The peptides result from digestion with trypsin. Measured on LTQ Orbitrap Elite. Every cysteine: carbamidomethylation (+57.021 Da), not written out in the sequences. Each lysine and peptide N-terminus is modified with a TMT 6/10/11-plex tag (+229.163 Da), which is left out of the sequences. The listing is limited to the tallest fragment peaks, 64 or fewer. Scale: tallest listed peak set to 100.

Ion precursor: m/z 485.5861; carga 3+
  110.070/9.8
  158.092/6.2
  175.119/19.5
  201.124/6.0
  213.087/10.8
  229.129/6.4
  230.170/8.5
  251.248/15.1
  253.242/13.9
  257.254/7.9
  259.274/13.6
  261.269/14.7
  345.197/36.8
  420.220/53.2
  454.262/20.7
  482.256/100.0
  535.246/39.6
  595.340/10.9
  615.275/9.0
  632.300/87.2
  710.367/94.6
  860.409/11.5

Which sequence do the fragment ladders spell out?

In neutral form, the 3+ precursor at m/z 485.5861 has a mass of 1453.736 Da.

Reading from the C-terminal end, the y series starts at water plus a proton (19.018):
y1 175.119: +156.101 = R
y? 420.220: +245.101 = a gap consistent with M + N
y? 535.246: +115.026 = D
y? 632.300: +97.054 = P
y? 860.409: +228.109 = a gap consistent with D + L/I, or E + V, or M + P
Between the last y ion and the whole peptide (MH+): 594.33 = a gap, not read here

b ladder from the N-terminus, baseline proton = 1.007:
b1 345.197: +344.190 = D with the terminal +229.16
b2 482.256: +137.059 = H
b3 595.340: +113.084 = L/I
b4 710.367: +115.027 = D

Joining the ladders at b 710.367 and y 632.300: 113.08 = L/I

The steps fix DHLDLPD{245.101}R, where a mass stands for residues that they leave open. Any L could be I.

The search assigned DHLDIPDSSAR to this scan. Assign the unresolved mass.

SSA weighs 245.101, for the gap of 245.101.
The whole peptide comes to 1453.736 Da, against 1453.736 measured.

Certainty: very high, 99%
Marked peaks:
110.070	imm. H
158.092	y1-NH3
175.119	y1
213.087	int. PD
229.129	y2-NH3
230.170	intact tag
345.197	b1
420.220	y4
454.262	a2
482.256	b2
535.246	y5
595.340	b3
615.275	y6-NH3
632.300	y6
710.367	b4
860.409	y8